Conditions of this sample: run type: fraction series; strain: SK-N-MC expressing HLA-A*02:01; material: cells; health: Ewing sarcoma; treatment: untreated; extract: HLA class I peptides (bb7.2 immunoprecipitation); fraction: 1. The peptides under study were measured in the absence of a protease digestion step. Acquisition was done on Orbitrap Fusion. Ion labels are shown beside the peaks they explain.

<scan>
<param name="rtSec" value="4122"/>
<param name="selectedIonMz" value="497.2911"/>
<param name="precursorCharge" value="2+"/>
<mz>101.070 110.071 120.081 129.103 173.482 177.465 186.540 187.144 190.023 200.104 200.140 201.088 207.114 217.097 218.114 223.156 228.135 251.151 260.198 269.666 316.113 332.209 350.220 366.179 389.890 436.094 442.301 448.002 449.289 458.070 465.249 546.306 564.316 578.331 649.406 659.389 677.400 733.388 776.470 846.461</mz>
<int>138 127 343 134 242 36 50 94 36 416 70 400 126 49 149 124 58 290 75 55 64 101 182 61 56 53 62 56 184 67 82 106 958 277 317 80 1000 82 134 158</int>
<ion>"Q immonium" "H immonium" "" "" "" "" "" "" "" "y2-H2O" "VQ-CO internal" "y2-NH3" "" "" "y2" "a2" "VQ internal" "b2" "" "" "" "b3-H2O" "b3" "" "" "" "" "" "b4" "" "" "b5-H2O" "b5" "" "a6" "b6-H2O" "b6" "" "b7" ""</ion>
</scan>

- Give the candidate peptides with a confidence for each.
  HLVVDLVQA (0.99)

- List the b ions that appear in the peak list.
  b2, b3, b4, b5, b6 and b7.

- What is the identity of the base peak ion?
  Peak m/z 677.400 -> b6: the first 6 residues (HLVVDL), charge 1+.

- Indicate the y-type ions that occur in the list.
  y2.